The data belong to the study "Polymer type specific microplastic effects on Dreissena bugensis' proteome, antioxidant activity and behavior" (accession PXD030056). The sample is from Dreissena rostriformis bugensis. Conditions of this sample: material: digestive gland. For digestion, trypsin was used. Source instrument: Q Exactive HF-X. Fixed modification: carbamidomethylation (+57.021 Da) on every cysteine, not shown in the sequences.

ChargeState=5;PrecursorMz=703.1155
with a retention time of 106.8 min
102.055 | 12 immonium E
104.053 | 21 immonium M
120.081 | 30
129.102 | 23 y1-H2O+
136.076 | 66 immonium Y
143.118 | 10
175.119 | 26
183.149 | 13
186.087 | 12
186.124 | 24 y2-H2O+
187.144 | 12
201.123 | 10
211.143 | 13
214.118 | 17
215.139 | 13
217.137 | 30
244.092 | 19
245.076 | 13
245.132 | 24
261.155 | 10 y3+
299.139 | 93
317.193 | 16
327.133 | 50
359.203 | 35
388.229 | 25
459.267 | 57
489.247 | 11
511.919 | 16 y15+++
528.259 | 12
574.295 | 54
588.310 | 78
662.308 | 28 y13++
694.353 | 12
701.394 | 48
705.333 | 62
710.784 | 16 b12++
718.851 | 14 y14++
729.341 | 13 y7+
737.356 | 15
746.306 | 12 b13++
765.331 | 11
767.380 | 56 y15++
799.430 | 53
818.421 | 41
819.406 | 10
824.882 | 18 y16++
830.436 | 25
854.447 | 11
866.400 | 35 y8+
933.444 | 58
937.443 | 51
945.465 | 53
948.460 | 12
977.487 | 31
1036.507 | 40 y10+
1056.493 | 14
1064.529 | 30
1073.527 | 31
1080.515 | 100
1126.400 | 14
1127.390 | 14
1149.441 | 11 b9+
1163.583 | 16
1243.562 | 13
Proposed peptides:
1) CSYDNHCLVVGDAAGMIDPLTGEGIHHAMEGGK	90%
Formula: C146H227N43O50S4 | Monoisotopic mass: 3510.5425 Da | Error: -0.4 ppm | Explained intensity: 23% | Bonds covered: 11 of 32 | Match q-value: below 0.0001 | Protein match: FAD-binding domain-containing protein (DPMN_015641, A0A9D4NE13) | Precursor neutral mass: 3510.541 Da
Probably mixed in: KTMYNVEAVQDELEAAAAR, charge 3, m/z 703.68; its peaks: 175.119 (y1+), 317.193 (y3+), 388.229 (y4+), 459.267 (y5+), 588.310 (y6+), 701.394 (y7+), 830.436 (y8+), 937.443 (b8+), 945.465 (y9+), 1073.527 (y10+)